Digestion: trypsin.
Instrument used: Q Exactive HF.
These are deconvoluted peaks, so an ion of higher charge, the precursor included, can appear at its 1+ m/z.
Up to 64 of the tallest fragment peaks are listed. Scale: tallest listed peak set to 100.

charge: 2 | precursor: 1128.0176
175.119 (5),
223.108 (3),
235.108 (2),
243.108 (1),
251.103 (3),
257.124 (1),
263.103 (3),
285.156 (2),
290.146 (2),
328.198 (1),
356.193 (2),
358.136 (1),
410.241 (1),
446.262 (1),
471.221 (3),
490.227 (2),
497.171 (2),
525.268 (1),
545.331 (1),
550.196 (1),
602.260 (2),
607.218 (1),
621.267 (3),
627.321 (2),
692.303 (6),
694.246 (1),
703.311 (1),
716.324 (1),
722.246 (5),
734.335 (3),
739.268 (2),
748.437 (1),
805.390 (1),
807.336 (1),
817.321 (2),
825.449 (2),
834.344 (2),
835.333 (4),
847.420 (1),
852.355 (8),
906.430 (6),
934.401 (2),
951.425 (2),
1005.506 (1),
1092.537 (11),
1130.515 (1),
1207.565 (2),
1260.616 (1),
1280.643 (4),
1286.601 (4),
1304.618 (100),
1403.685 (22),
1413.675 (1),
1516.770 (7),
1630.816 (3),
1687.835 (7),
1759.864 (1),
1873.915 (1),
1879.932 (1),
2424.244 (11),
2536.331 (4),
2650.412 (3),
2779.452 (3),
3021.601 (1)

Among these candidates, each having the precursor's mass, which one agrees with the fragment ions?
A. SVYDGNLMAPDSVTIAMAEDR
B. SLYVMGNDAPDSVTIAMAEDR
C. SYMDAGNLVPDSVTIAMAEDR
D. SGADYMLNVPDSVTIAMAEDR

Result: C, SYMDAGNLVPDSVTIAMAEDR.

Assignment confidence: 99%
What each peak is: 1304.618: y12+; 1403.685: y13+; 1092.537: y10+; 852.355: b8+; 1516.770: y14+; 1687.835: y16+; 692.303: y6+; 906.430: y8+; 722.246: b7-NH3+; 175.119: y1+; 835.333: b8-NH3+; 1286.601: y12-H2O+; 251.103: b2+; 1630.816: y15+; 223.108: a2+; 621.267: y5+; 834.344: b8-H2O+; 490.227: y4+; 356.193: int(AGNL); 951.425: b9+; 290.146: y2+; 739.268: b7+; 934.401: b9-NH3+; 1207.565: y11+; 285.156: int(GNL); 497.171: b4+; 607.218: b6-H2O+; 1005.506: y9+; 550.196: b5-H2O+; 358.136: int(DAGN); 243.108: int(AGN); 805.390: y7+; 1873.915: y18+